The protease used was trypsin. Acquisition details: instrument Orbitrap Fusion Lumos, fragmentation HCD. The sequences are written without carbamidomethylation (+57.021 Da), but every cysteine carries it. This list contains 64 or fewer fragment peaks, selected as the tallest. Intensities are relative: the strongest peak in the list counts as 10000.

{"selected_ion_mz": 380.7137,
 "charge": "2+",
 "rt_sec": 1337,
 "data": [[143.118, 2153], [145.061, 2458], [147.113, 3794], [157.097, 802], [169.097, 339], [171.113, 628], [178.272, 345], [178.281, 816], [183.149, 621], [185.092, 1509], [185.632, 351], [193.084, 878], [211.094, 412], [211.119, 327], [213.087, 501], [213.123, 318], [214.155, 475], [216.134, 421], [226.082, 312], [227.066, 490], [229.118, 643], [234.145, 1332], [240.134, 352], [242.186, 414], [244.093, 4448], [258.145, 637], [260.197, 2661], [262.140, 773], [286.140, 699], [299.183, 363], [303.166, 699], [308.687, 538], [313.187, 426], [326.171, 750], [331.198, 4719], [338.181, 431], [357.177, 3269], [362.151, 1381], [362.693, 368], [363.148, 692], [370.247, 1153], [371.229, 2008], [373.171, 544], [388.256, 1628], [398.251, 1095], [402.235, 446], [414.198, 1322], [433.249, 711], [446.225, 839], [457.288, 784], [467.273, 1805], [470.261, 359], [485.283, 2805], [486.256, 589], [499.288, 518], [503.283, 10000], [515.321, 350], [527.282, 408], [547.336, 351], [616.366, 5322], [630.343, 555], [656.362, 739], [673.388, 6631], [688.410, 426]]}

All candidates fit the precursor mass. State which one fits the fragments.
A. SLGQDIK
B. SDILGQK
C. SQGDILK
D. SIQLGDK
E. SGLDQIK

E, i.e. SGLDQIK. Matched fragment ions of the b and y series: 5 for A, 3 for B, 3 for C, 4 for D and 10 for E.

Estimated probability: 99%
Fragment ions: internal GL-CO at 143.118, b2 at 145.061, y1 at 147.113, internal GL at 171.113, internal LD at 229.118, b3-H2O at 240.134, y2-H2O at 242.186, internal DQ at 244.093, b3 at 258.145, y2 at 260.197, internal GLD at 286.140, y5(2+) at 308.687, internal LDQ at 357.177, y3-H2O at 370.247, y3-NH3 at 371.229, b4 at 373.171, y3 at 388.256, internal GLDQ at 414.198, internal LDQI at 470.261, y4-NH3 at 486.256, y4 at 503.283, y5 at 616.366, y6-NH3 at 656.362, y6 at 673.388